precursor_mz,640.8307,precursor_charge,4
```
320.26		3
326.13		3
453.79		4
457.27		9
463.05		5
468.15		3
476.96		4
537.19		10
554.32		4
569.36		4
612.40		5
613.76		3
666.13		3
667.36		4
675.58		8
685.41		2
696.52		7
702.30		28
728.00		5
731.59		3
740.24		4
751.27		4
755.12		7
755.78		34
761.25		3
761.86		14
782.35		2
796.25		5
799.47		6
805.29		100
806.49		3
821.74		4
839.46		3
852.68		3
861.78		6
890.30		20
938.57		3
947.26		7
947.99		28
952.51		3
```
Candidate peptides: {"SKQIPIDGIVC(+57.02)SPMRRTLQTME": 0.99}
Molecular formula: C107H186N32O34S3 | Calculated mass: 2559.2971 Da | Explained intensity: 62% | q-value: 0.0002 | Protein match: Probable phosphatase SPAC5H10.03 (SPAC5H10.03, Q09676) | Protein positions: 51-72 | Taxon: Schizosaccharomyces pombe | Precursor neutral mass: 2559.294 Da | Order taken from the database: S1-I4, C11-T20, M21-E22
Interpreted peaks:
```
320.26		3 = unknown
326.13		3 = b3-18
453.79		4 = unknown
457.27		9 = b4
463.05		5 = unknown
468.15		3 = unknown
476.96		4 = unknown
537.19		10 = y13^3 or b5-17
554.32		4 = b5
569.36		4 = unknown
612.40		5 = unknown
613.76		3 = unknown
666.13		3 = unknown
667.36		4 = b6
675.58		8 = unknown
685.41		2 = unknown
696.52		7 = unknown
702.30		28 = y18^3
728.00		5 = unknown
731.59		3 = unknown
740.24		4 = unknown
751.27		4 = unknown
755.12		7 = unknown
755.78		34 = y12^2
761.25		3 = unknown
761.86		14 = b20^3
782.35		2 = b7
796.25		5 = unknown
799.47		6 = unknown
805.29		100 = y13^2 or b21^3
806.49		3 = unknown
821.74		4 = unknown
839.46		3 = b8
852.68		3 = unknown
861.78		6 = unknown
890.30		20 = y15^2
938.57		3 = unknown
947.26		7 = unknown
947.99		28 = unknown
952.51		3 = b9
```

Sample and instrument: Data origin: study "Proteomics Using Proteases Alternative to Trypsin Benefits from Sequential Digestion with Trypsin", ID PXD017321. The sample is from Schizosaccharomyces pombe OY26. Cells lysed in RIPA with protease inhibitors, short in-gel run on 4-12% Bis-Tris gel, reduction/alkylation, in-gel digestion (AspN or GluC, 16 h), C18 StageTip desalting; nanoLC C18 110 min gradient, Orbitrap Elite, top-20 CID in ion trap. Conditions of this sample: strain: oy26; material: whole cell lysate; extract: in-gel digest with GluC. Digest: Glu-C. Instrument: LTQ Orbitrap Elite, CID. Fragment masses are of low resolution, good to about 0.5 m/z.